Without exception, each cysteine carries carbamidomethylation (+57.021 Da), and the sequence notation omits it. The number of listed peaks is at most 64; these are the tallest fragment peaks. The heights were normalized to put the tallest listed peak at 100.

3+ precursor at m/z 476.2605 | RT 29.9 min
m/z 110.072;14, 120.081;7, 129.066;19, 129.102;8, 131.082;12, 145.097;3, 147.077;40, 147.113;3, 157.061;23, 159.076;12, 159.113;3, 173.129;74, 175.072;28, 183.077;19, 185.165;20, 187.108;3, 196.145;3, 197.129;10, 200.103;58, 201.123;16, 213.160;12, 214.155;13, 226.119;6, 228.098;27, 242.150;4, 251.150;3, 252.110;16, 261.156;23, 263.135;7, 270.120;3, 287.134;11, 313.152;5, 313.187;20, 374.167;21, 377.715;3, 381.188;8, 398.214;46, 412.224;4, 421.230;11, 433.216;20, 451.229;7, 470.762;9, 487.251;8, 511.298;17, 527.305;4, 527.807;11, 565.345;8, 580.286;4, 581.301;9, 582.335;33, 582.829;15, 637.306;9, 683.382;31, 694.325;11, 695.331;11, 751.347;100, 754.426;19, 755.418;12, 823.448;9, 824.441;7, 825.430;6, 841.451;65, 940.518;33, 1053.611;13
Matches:
- SSAQIVSATAIHNK (near certain)
Calculated monoisotopic mass: 1425.7576 Da; Error: +1.5 ppm; Share of listed intensity explained: 63%; Bond coverage: 11 of 13; Source protein: Transcriptional enhancer factor TEF-1 (TEAD1, P28347); Location: 126-139; Neutral mass: 1425.760 Da
Assignments:
H immonium: 110.072
y1-H2O: 129.102
y2 2+: 131.082
a2: 147.077
y1: 147.113
b2-H2O: 157.061
SA internal: 159.076
VS-CO internal: 159.113
b2: 175.072
IV-CO internal: 185.165
VS internal: 187.108
AQ internal: 200.103
IV internal: 213.160
QI-CO internal: 214.155
b3-H2O: 228.098
QI internal: 242.150
IH internal: 251.150
HN internal: 252.110
y2: 261.156
SAQ internal: 287.134
AQI internal: 313.187
b4: 374.167
y7 2+: 377.715
y3-NH3: 381.188
y3: 398.214
y8-H2O 2+: 412.224
y8 2+: 421.230
y9 2+: 470.762
b5: 487.251
y4: 511.298
y10 2+: 527.305
y5: 582.335
y6: 683.382
y7: 754.426
y8-H2O: 823.448
y8: 841.451
y9: 940.518
y10: 1053.611

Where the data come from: The sample material stems from Homo sapiens. Fragmentation type: HCD.